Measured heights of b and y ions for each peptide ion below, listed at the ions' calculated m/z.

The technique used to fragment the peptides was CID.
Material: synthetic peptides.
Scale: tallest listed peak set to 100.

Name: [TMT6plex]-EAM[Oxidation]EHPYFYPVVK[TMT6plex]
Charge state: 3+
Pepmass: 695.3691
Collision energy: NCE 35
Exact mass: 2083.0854
         m/z          int   annotation
--------------------------------------
    336.2363            3         y4^2
    376.2757           16           y1
    422.1971           16         b5^2
    430.2499            5           b2
    470.7234            5         b6^2
    475.3441           14           y2
    491.3022            3         y6^2
    552.2551           38         b7^2
    574.4125            8           y3
    577.2853            3           b3
    621.3602           24         y8^2
    625.7893           68         b8^2
    671.4653          100           y4
    706.3279            5           b4
    707.3210           30         b9^2
    805.3815            8        b11^2
    834.5287           24           y5
    843.3868           43           b5
    854.9158            3        b12^2
    863.4472            3        y12^2
    981.5970           16           y6
   1241.7131            3           y8

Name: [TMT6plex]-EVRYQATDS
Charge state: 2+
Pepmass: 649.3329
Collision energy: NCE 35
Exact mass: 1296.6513
         m/z          int   annotation
--------------------------------------
    359.2128            3           b1
    453.2558            3         b5^2
    458.2812            1           b2
    488.7743            2         b6^2
    539.2982            4         b7^2
    596.8116          100         b8^2
    614.3823            2           b3
    939.4531            3           y8

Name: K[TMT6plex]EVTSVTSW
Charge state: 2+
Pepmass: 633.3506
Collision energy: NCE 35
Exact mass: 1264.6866
         m/z          int   annotation
--------------------------------------
    205.0972           10           y1
    292.1292           20           y2
    344.2156            2         b4^2
    387.7316            4         b5^2
    393.1768           18           y3
    437.2658            9         b6^2
    487.3078            6           b2
    487.7896           18         b7^2
    492.2453            6           y4
    531.3057          100         b8^2
    579.2773           11           y5
    586.3762           17           b3
    680.3250            7           y6
    687.4238            9           b4
    774.4559            9           b5
    779.3934            4           y7
    873.5243           49           b6
    908.4360            2           y8
    974.5720           27           b7
   1061.6040           10           b8

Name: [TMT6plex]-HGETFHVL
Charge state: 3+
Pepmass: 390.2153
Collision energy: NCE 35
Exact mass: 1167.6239
         m/z          int   annotation
--------------------------------------
    132.1019            3           y1
    184.6183            4         y3^2
    212.6289            2         b2^2
    231.1703            9           y2
    277.1502           13         b3^2
    308.6763            2         y5^2
    327.6741            3         b4^2
    367.2291            9           b1
    368.2292            3           y3
    401.2083            1         b5^2
    401.7083            1         y7^2
    424.2506            2           b2
    469.7377          100         b6^2
    515.2977            2           y4
    519.2719           15         b7^2
    553.2932            2           b3
    616.3453            7           y5
    654.3409            1           b4
    801.4092            8           b5
    802.4094            5           y7

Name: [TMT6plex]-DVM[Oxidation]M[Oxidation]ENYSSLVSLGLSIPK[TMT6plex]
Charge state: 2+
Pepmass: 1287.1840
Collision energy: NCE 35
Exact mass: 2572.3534
         m/z          int   annotation
--------------------------------------
    376.2757            2           y1
    444.2656            2           b2
    473.3285           29           y2
    586.4125            4           y3
    591.3010            1           b3
    673.4446            5           y4
    738.3364            1           b4
    786.5287            2           y5
    843.5501           12           y6
    867.3790            2           b5
    918.5194            1        y15^2
    956.6342            5           y7
    981.4219            3           b6
   1043.6663           16           y8
   1065.5548            1        y17^2
   1115.0890            2        y18^2
   1142.7346            5           y9
   1144.4852            4           b7
   1231.5172            5           b8
   1255.8187          100          y10
   1318.5493            2           b9
   1342.8507            5          y11
   1429.8827            3          y12
   1431.6333            3          b10
   1530.7018            8          b11
   1592.9460            1          y13
   1617.7338            2          b12
   1706.9890            1          y14
   1730.8179            3          b13
   1787.8394            1          b14
   1836.0316            1          y15
   1900.9233            2          b15
   1987.9554            1          b16

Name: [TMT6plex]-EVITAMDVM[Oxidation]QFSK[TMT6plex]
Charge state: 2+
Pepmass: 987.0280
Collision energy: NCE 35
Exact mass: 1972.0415
         m/z          int   annotation
--------------------------------------
    359.2128           61           b1
    376.2757           33           y1
    458.2812          100           b2
    463.3078           35           y2
    492.7729            7         y6^2
    571.3653           99           b3
    610.3762           33           y3
    672.4130           36           b4
    738.4348           24           y4
    743.4501           90           b5
    758.3911            4        y11^2
    874.4905           53           b6
    885.4702           19           y5
    989.5175           19           b7
   1088.5859           58           b8
   1099.5656           22           y7
   1230.6060           42           y8
   1301.6431           42           y9
   1363.6799            6          b10
   1402.6908           33          y10
   1510.7483           18          b11
   1515.7749           37          y11
   1597.7803           14          b12
   1614.8433           13          y12

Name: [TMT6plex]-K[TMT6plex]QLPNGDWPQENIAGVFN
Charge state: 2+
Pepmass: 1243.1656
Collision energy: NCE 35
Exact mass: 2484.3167
         m/z          int   annotation
--------------------------------------
    587.4281            9           b1
    620.3402            2           y6
    715.4867           12           b2
    734.3832            1           y7
    747.9271            2         b9^2
    811.9564            4        b10^2
    828.5707           34           b3
    876.4777           17        b11^2
    925.6235            6           b4
    933.4991           51        b12^2
    990.0412           72        b13^2
    991.4843           23           y9
   1025.5597           69        b14^2
   1039.6664           10           b5
   1054.0704           61        b15^2
   1088.5371           13          y10
   1096.6879            5           b6
   1103.6046          100        b16^2
   1177.1389           56        b17^2
   1211.7148           97           b7
   1274.6165           15          y11
   1397.7942           43           b8
   1622.9055            4          b10
   1657.7605            5          y15
   1751.9481            6          b11
   1865.9910            2          b12
   1979.0751            2          b13

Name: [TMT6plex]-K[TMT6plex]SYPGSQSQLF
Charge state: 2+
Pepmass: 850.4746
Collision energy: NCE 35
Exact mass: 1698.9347
         m/z          int   annotation
--------------------------------------
    539.8185            2         b6^2
    587.4281            6           b1
    603.8478           13         b7^2
    647.3638           15         b8^2
    674.4601            5           b2
    711.3931          100         b9^2
    767.9351           95        b10^2
    837.5234           19           b3
    863.4258           10           y8
    991.5977            2           b5
   1026.4891            2           y9
   1078.6298            3           b6
   1206.6884            6           b7
   1293.7203            3           b8
   1421.7789            1           b9

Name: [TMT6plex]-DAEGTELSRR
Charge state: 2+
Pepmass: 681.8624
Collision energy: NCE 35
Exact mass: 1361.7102
         m/z          int   annotation
--------------------------------------
    330.6930            1         y5^2
    331.2201            2           y2
    345.1971           30           b1
    409.7276            3         y7^2
    416.2343            4           b2
    418.2521            3           y3
    474.2489            2         y8^2
    509.7674          100         y9^2
    531.3362           12           y4
    545.2769           29           b3
    594.8065           28         b9^2
    602.2983            9           b4
    660.3787           50           y5
    703.3460            2           b5
    761.4265            1           y6
    818.4479           17           y7
    832.3886           21           b6
    945.4727            5           b7
   1018.5276           25           y9
   1032.5046            3           b8
   1188.6058           55           b9